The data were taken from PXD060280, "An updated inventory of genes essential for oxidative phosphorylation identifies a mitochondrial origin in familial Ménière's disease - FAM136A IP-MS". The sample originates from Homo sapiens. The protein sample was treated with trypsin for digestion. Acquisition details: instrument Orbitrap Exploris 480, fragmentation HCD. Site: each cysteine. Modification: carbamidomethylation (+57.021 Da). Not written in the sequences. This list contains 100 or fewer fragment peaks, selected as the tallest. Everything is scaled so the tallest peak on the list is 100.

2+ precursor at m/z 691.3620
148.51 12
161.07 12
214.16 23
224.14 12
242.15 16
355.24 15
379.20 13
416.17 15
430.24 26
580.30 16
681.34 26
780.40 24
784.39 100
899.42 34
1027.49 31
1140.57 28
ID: QLLQDPQEPSAR
Certainty: fairly confident
Molecular formula: C58H96N18O21; Mass error: +7.0 ppm; Matched intensity: 63%; Bonds covered: 5 of 11; Order taken from the database: Q1-L2, P6-E8, P9-R12
Identified fragments:
a2 214.16
b2-H2O 224.14
b2 242.15
b3 355.24
y4 430.24
y7 784.39
y8 899.42
y10 1140.57